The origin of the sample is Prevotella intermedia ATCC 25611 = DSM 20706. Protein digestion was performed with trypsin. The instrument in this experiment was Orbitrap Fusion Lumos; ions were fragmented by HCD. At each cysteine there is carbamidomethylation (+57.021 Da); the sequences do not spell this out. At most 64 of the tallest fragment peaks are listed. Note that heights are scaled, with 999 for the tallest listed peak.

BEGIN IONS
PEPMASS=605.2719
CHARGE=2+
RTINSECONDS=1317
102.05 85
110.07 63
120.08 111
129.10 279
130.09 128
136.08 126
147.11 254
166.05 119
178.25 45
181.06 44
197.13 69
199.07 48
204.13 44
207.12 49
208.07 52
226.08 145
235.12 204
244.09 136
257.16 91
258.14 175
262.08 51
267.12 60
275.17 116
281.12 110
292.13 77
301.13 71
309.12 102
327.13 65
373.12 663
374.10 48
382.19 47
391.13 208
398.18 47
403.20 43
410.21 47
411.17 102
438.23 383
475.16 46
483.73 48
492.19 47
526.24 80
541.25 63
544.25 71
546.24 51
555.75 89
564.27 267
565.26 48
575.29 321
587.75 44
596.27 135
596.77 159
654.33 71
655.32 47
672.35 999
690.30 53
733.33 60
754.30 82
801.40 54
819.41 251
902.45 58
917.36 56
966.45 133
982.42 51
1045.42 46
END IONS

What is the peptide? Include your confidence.
ENM(ox)FPHYQK (prob. 0.99)

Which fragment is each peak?
102.05 = a1 | 110.07 = immonium H | 120.08 = immonium F | 129.10 = y1-18 | 130.09 = y1-17 | 136.08 = immonium Y | 147.11 = y1 | 207.12 = int PH-28 | 226.08 = b2-18 | 235.12 = int PH | 244.09 = b2 | 257.16 = y2-18 | 258.14 = y2-17 | 262.08 = int NM(ox) | 275.17 = y2 | 292.13 = int YQ | 301.13 = int HY | 327.13 = b3-64 | 373.12 = b3-18 | 374.10 = b3-17 | 382.19 = int FPH | 391.13 = b3 | 398.18 = int PHY | 410.21 = y6^2 | 438.23 = y3 | 483.73 = y7^2 | 526.24 = int PHYQ | 575.29 = y4 | 596.27 = parent-18^2 | 596.77 = parent-18^2 M+1 | 655.32 = y5-17 | 672.35 = y5 | 754.30 = b6-18 | 819.41 = y6 | 902.45 = y7-64 | 917.36 = b7-18 | 966.45 = y7 | 1045.42 = b8-18

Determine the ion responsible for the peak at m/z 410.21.
mz=410.21; ion=y6^2; description=the last 6 residues (FPHYQK), charge 2+